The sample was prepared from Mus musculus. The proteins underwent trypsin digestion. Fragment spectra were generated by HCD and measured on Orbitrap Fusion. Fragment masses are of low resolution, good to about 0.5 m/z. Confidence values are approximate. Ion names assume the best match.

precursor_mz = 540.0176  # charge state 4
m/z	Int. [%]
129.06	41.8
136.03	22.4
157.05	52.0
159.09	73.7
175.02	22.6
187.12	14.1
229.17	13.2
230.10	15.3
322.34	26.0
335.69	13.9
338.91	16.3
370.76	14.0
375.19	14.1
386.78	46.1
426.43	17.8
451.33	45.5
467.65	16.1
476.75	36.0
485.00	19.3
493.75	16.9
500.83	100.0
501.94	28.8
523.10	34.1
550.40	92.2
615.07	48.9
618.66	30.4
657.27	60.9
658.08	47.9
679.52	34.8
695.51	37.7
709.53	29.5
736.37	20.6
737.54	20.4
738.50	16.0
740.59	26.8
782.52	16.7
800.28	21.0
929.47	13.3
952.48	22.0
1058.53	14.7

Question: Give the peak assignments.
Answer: 175.02 [y1 +R] | 322.34 [y5++] | 386.78 [y6++ +E] | 451.33 [y7++ +E] | 500.83 [y8++ +V] | 550.40 [y9++ +V] | 679.52 [y11++ +EE] | 159.09 [b2 +AS] | 800.28 [b8] | 929.47 [b9 +E] | 1058.53 [b10 +E] | 157.05 [y1-H2O] | 615.07 [y10++ or y16+++]

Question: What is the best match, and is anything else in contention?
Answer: ASRVPSSDEEVVEEPQSRR (prob. 0.99)

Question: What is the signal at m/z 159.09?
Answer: The ion b2 accounts for m/z 159.09: the first 2 residues (AS), charge 1+.

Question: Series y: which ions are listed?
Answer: y1, y5, y6, y7, y8, y9 and y11.

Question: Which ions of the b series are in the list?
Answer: b2, b8, b9 and b10.

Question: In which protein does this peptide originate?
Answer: 182 kDa tankyrase-1-binding protein (Tnks1bp1, P58871), residues 1606 to 1624.